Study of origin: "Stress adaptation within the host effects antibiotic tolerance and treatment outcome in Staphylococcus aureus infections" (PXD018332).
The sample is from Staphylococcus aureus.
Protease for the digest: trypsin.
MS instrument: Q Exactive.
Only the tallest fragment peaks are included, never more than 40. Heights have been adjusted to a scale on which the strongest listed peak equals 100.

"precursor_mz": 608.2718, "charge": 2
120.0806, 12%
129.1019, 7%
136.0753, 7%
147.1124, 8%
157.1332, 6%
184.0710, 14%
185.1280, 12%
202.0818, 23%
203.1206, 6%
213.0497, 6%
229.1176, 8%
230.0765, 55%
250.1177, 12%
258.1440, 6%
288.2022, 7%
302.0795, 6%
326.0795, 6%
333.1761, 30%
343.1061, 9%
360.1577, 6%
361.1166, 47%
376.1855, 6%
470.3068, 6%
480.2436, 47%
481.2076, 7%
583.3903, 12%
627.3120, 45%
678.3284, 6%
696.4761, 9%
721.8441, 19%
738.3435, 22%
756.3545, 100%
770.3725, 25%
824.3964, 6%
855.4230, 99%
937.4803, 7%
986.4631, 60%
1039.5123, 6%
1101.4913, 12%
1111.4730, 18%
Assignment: NDMVEFFGEK, probability 99%
Modified residues: none
Share of listed intensity explained: 76%
Protein: 5-methyltetrahydropteroyltriglutamate--homocysteine methyltransferase (metE, P65342)
Position in protein: 477-486
Identified fragments:
120.0806, 12% = F immonium
129.1019, 7% = y1-H2O
136.0753, 7% = unassigned
147.1124, 8% = y1
157.1332, 6% = unassigned
184.0710, 14% = unassigned
185.1280, 12% = unassigned
202.0818, 23% = a2
203.1206, 6% = unassigned
213.0497, 6% = b2-NH3
229.1176, 8% = internal VE
230.0765, 55% = b2
250.1177, 12% = unassigned
258.1440, 6% = y2-H2O
288.2022, 7% = unassigned
302.0795, 6% = unassigned
326.0795, 6% = unassigned
333.1761, 30% = y3
343.1061, 9% = b3-H2O
360.1577, 6% = internal MVE
361.1166, 47% = b3
376.1855, 6% = internal VEF
470.3068, 6% = unassigned
480.2436, 47% = y4
481.2076, 7% = internal EFFG
583.3903, 12% = unassigned
627.3120, 45% = y5
678.3284, 6% = unassigned
696.4761, 9% = unassigned
721.8441, 19% = unassigned
738.3435, 22% = y6-H2O
756.3545, 100% = y6
770.3725, 25% = unassigned
824.3964, 6% = unassigned
855.4230, 99% = y7
937.4803, 7% = unassigned
986.4631, 60% = y8
1039.5123, 6% = unassigned
1101.4913, 12% = y9
1111.4730, 18% = unassigned